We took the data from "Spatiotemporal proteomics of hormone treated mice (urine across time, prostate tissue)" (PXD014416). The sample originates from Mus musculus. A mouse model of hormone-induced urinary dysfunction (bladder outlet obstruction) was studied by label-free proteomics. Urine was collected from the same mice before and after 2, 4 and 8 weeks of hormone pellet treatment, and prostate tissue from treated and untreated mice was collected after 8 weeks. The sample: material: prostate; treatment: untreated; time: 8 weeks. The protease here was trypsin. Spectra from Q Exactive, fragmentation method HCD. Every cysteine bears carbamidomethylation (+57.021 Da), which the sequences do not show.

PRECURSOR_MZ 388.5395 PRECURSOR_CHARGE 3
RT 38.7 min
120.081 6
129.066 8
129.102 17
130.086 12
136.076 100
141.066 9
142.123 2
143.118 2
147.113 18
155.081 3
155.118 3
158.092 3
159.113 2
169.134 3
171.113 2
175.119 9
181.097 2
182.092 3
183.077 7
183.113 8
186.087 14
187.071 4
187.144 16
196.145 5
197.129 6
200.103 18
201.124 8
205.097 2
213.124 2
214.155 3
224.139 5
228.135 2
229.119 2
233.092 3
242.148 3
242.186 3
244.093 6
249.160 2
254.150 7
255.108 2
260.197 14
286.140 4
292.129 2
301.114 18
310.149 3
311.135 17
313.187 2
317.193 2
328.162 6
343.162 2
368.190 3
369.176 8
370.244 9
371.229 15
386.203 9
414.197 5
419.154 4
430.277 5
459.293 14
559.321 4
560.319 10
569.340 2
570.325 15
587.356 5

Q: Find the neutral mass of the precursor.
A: Subtract 1.00728 from the m/z and multiply the result by 3: 1162.597 Da.

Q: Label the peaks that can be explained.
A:
129.07: int. GA
129.10: y1-18
130.09: y1-17
136.08: imm Y
147.11: y1
158.09: a3
186.09: b3
187.07: int. AD
200.10: int. QA
201.12: int. DL-28
214.16: int. QL-28
229.12: int. DL
242.15: int. QL
242.19: y2-18
244.09: int. GAD
260.20: y2
292.13: int. YQ
301.11: b4
313.19: int. AQL
328.16: int. QAQ
370.24: y3-18
371.23: y3-17
386.20: a5
414.20: b5
459.29: y4
570.33: y5-17
587.36: y5

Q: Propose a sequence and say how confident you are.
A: {"GGADLYQAQLK": "99%"}

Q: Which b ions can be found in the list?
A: b3, b4 and b5.

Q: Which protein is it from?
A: Semenoclotin (Q62216), residues 364 to 374 (other genes whose proteins hold it: 1).

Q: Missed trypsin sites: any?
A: No site was missed.

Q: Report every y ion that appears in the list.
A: y1, y2, y4 and y5.